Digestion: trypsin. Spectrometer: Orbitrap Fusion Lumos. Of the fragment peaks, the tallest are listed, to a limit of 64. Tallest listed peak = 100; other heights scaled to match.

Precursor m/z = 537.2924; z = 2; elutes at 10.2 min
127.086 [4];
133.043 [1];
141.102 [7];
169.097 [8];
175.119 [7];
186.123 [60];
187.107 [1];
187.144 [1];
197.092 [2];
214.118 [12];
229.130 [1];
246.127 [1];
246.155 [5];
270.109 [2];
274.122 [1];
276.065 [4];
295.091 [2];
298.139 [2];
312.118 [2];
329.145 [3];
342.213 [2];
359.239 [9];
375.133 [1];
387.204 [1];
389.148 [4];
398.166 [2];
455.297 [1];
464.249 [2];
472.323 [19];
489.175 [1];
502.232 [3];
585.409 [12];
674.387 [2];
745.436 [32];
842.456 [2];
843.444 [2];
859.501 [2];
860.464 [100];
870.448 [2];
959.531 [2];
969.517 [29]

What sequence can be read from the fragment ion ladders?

Given a precursor m/z of 537.2924 and a charge of 2+, the neutral mass equals 1072.570 Da.

Starting from water plus a proton (19.018), the y series reads from the C-terminus:
y1 175.119: +156.101 = R
y2 246.155: +71.036 = A
y3 359.239: +113.084 = L/I
y4 472.323: +113.084 = L/I
y5 585.409: +113.086 = L/I
y6 745.436: +160.027 = C(+57.02)
y7 860.464: +115.028 = D
y8 959.531: +99.067 = V
End of the y ladder to MH+: 114.05 = N

The b series goes from the N-terminus, and its starting value is a proton (1.007):
b2 214.118: +213.111 = a gap that may be G + R, or N + V (this step gives no order)
b3 329.145: +115.027 = D
b4 489.175: +160.030 = C(+57.02)

NVDC[+57.0215]ILLAR, calculated mass 1072.570 Da, is the peptide that was matched. These steps cannot tell L from I.

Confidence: 0.99
Peaks accounted for:
  175.119 y1
  246.155 y2
  359.239 y3
  472.323 y4
  585.409 y5
  745.436 y6
  860.464 y7
  959.531 y8
  214.118 b2
  329.145 b3
  489.175 b4
  229.130 y2-NH3
  342.213 y3-NH3
  455.297 y4-NH3
  842.456 y7-H2O
  843.444 y7-NH3
  197.092 b2-NH3
  312.118 b3-NH3
  186.123 a2
  246.127 int C[+57.0215]I-CO
  274.122 int C[+57.0215]I
  276.065 int DC[+57.0215]
  375.133 int VDC[+57.0215]
  387.204 int C[+57.0215]IL
  389.148 int DC[+57.0215]I
  502.232 int DC[+57.0215]IL
  133.043 C(cam) immonium